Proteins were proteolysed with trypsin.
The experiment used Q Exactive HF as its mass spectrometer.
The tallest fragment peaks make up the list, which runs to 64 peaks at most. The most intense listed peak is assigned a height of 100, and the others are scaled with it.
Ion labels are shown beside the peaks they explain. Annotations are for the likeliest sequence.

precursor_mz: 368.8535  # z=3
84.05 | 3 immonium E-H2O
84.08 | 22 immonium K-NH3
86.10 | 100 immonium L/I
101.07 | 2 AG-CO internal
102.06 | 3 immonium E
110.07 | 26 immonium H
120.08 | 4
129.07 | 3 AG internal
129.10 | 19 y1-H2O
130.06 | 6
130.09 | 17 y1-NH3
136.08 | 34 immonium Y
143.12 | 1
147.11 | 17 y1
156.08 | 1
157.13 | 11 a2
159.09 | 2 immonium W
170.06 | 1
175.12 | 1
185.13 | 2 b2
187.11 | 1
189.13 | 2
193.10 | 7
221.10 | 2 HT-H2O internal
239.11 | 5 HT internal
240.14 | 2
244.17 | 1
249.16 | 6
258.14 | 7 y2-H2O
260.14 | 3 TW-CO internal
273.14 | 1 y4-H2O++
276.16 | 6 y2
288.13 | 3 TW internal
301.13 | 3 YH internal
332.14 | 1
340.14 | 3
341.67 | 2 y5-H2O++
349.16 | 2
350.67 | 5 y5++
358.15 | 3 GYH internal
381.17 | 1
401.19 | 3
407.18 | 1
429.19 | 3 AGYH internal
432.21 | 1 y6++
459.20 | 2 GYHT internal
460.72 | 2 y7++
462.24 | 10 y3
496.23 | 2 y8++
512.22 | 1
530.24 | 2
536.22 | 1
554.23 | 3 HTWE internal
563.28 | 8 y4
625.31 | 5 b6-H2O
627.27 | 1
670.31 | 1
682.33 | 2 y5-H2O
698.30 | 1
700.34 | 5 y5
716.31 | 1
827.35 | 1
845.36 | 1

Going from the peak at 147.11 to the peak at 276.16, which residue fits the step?
The observed gap, 129.05, agrees with the residue mass of glutamate (E), 129.04.

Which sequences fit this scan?
LAGYHTWEK 0.99

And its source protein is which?
Acid phosphatase (LOC547669, A0A368UIN5), residues 200 to 208 (not unique: other genes encoding it, 1).